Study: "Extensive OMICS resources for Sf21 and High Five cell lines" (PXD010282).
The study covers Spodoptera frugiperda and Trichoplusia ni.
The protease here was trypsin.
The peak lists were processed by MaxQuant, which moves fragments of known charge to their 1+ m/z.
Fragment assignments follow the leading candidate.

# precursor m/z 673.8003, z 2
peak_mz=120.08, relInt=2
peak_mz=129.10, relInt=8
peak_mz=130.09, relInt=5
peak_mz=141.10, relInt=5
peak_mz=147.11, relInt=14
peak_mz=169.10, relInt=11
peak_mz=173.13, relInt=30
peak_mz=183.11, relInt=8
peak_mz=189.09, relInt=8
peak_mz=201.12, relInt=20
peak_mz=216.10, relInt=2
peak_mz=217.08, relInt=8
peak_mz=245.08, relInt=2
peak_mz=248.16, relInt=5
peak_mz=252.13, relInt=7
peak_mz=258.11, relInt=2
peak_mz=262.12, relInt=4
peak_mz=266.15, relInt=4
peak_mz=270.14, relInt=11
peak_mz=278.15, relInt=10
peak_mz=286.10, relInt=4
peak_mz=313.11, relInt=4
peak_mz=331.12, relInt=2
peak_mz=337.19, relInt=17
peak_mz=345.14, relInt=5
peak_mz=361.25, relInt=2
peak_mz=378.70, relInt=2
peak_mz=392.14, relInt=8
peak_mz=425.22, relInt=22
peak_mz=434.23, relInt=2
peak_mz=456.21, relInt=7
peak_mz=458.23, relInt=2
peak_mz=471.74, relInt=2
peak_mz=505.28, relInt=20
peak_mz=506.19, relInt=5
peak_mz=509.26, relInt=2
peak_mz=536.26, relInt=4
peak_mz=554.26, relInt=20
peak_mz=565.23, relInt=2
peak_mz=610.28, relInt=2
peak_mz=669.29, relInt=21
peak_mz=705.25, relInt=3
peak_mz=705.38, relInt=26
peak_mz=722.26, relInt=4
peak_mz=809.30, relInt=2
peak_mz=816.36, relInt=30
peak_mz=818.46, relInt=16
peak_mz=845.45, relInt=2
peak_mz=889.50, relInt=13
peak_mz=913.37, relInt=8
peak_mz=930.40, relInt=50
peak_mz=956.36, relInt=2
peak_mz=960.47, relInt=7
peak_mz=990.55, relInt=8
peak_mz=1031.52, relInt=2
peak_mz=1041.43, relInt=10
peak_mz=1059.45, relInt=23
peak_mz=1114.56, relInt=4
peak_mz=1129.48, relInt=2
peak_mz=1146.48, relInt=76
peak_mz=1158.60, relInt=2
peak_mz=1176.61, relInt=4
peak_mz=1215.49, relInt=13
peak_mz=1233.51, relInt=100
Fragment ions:
y(1) +K	147.11
y(2) +M	278.15
y(3) +F	425.22
y(4) +E	554.26
y(5) +D	669.29
y(6) +F	816.36
y(7) +N	930.40
y(8) +E	1059.45
y(9) +S	1146.48
y(10) +S	1233.51
b(2) +IS	201.12
y(1)-18	129.10
y(1)-17	130.09
y(4)-18	536.26
y(7)-17	913.37
y(8)-18	1041.43
y(9)-17(2+)	565.23
b(2)-18	183.11
b(3)-18	270.14
a(2)	173.13
int SE-28	189.09
int SE	217.08
int DE	245.08
int NF	262.12
int SEN-18	313.11
int SEN	331.12
int FDE	392.14
int ENFD	506.19
Imm-F	120.08
Top hit: ISSENFDEFMK
Match probability: 99%
Formula: C59H87N13O21S
Monoisotopic mass: 1345.5860 Da
Precursor error: +0.0 ppm
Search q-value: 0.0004
Source protein: Fatty acid-binding protein, muscle (LOC113493519, A0A7E5VGA5)
Residues: 11-21
Organism: Trichoplusia ni
Observed mass: 1345.586 Da
Order not shown by the fragments: none